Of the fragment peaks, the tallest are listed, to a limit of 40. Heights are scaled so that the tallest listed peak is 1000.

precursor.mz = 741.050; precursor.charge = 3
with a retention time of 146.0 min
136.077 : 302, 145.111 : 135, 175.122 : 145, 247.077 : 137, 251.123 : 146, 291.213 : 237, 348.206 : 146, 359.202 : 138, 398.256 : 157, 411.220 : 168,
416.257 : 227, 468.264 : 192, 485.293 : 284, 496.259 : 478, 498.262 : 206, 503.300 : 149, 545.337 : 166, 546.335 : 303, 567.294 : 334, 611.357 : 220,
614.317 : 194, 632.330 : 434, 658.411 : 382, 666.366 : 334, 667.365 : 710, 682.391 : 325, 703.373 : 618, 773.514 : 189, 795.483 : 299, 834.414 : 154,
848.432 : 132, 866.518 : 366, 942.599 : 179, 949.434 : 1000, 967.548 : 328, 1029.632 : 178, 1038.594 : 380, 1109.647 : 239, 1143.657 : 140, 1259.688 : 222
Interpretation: [iTRAQ4plex]-ALSSEAMDYAATALASHLVR 0.99
Modified residues: an iTRAQ 4-plex tag on the N-terminus
Bond coverage: 13 of 19
Taxon: Acidithiobacillus ferrooxidans
Interpreted peaks:
136.077 : 302 (Y immonium), 145.111 : 135 (unknown), 175.122 : 145 (y1), 247.077 : 137 (unknown), 251.123 : 146 (unknown), 291.213 : 237 (unknown), 348.206 : 146 (unknown), 359.202 : 138 (unknown), 398.256 : 157 (b3-H2O), 411.220 : 168 (unknown),
416.257 : 227 (b3), 468.264 : 192 (unknown), 485.293 : 284 (b4-H2O), 496.259 : 478 (unknown), 498.262 : 206 (unknown), 503.300 : 149 (b4), 545.337 : 166 (unknown), 546.335 : 303 (unknown), 567.294 : 334 (unknown), 611.357 : 220 (y5),
614.317 : 194 (b5-H2O), 632.330 : 434 (b5), 658.411 : 382 (unknown), 666.366 : 334 (unknown), 667.365 : 710 (unknown), 682.391 : 325 (y6), 703.373 : 618 (b6), 773.514 : 189 (unknown), 795.483 : 299 (y7), 834.414 : 154 (b7),
848.432 : 132 (unknown), 866.518 : 366 (y8), 942.599 : 179 (unknown), 949.434 : 1000 (b8), 967.548 : 328 (unknown), 1029.632 : 178 (unknown), 1038.594 : 380 (y10), 1109.647 : 239 (y11), 1143.657 : 140 (unknown), 1259.688 : 222 (unknown)

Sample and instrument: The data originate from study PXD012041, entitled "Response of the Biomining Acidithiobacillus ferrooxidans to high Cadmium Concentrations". Derived from Acidithiobacillus ferrooxidans ATCC 53993. Sample details: strain: ATCC 53993; material: cells; itraq mix: control (114), adapted to 100 mM CdSO4 (115), 60 min shock in 75 mM CdSO4 (116). Protein cleavage by trypsin. Data were collected on TripleTOF 5600.